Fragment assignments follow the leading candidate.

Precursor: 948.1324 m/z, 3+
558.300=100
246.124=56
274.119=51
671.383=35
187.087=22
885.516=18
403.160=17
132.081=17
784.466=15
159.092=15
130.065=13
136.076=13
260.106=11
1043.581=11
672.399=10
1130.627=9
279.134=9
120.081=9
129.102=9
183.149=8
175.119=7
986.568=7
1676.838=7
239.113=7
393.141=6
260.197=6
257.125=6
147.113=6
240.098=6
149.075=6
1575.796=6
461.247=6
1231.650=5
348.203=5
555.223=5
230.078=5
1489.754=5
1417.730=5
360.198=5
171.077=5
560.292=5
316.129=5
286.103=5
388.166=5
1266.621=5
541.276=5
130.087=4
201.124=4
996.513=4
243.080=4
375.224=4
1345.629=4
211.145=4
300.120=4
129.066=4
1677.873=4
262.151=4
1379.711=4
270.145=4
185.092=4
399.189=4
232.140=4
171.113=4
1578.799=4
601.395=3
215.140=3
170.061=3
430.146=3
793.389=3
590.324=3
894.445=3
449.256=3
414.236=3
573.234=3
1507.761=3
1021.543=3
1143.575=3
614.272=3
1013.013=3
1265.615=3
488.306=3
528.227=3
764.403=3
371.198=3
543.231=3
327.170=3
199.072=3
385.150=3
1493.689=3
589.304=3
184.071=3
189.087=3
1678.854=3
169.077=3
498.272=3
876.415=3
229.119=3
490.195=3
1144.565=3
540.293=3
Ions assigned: 175.12: y1, 232.14: y2, 360.20: y4, 461.25: y5, 558.30: y6, 671.38: y7, 784.47: y8, 885.52: y9, 986.57: y10, 1043.58: y11, 1130.63: y12, 1231.65: y13, 1417.73: y15, 1575.80: y17, 1676.84: y18, 274.12: b2, 403.16: b3, 490.20: b4, 540.29: y6-H2O, 541.28: y6-NH3, 385.15: b3-H2O, 573.23: b5-H2O, 246.12: a2, 129.07: int(AG), 171.08: int(ST-H2O), 183.15: int(PI-CO), 189.09: int(ST), 201.12: int(TV), 211.15: int(PI), 215.14: int(TL), 229.12: int(VE), 239.11: int(HT), 316.13: int(WE), 348.20: int(PIH), 159.09: immonium W
Best match: SWESTVEPIHTSAGETSGTTLLPTGAGR
Conf.: confident
Next best: n/a
Modifications: none | Molecular formula: C121H192N34O45 | Precursor mass error: -1.0 ppm | From protein: Sphingolipid long chain base-responsive protein PIL1 (KXV57_007191, A0A229XT78) | Residues: 240-267 | Species: Aspergillus fumigatus | Residues the ladder does not order: S1-W2, T5-H10, S12-A13, G14-E15, G25-A26

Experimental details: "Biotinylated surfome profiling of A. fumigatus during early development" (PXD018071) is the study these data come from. Species sampled: Aspergillus fumigatus CEA10. Conditions of this sample: strain: CEA10; extract: SDS buffer extract. Protein digestion was performed with trypsin. Instrument = Q Exactive HF.